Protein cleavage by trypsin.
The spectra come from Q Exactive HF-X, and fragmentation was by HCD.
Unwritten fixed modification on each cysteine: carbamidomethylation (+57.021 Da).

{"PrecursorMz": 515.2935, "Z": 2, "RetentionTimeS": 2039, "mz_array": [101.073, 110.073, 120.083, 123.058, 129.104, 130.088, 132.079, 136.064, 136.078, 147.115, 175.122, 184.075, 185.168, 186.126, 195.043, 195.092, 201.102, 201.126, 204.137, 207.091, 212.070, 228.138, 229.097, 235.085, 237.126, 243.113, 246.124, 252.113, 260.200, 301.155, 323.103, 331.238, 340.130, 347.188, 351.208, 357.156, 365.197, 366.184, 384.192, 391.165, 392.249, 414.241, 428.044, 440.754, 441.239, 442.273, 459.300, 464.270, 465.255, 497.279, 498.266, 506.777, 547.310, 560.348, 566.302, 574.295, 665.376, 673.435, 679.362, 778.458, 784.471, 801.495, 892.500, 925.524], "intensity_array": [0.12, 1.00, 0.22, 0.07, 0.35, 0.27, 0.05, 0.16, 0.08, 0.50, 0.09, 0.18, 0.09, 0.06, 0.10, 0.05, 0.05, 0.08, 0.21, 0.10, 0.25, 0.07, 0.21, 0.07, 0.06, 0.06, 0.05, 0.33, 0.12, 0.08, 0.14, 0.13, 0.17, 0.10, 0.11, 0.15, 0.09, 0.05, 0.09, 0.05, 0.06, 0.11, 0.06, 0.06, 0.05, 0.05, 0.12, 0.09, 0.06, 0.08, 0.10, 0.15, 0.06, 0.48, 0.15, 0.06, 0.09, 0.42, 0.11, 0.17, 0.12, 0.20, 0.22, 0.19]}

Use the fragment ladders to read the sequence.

The precursor sits at m/z 515.2935 with charge 2+, so the neutral mass is 1028.572 Da.

Reading from the C-terminal end, the y series starts at water plus a proton (19.018):
y1 147.115: +128.097 = K
y2 260.200: +113.085 = L/I
y3 331.238: +71.038 = A
y4 459.300: +128.062 = Q
y5 560.348: +101.048 = T
y6 673.435: +113.087 = L/I
y7 801.495: +128.060 = Q
Gap from the last y ion to MH+: 228.08 = a gap, perhaps M + P, or N + N

b ions: N-terminus first, starting mass one proton (1.007):
b2 229.097: +228.090 = a gap, perhaps M + P, or N + N
b3 357.156: +128.059 = Q

So far the sequence reads [228.090 Da]QLTQALK, with masses in place of the unread parts. L = Leu or Ile.

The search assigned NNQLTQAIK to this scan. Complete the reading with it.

The gap of 228.090 is NN, calculated 228.086.
Its calculated mass is 1028.561 Da, and the precursor gives 1028.572.

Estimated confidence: secure, 99%
Peaks accounted for:
101.073,imm Q
129.104,y1-H2O
130.088,y1-NH3
147.115,y1
201.102,a2
212.070,b2-NH3
229.097,b2
260.200,y2
301.155,internal-TQA
331.238,y3
340.130,b3-NH3
357.156,b3
392.249,y7-H2O^2+
414.241,internal-LTQA
442.273,y4-NH3
459.300,y4
506.777,parent-NH3^2+
560.348,y5
673.435,y6
784.471,y7-NH3
801.495,y7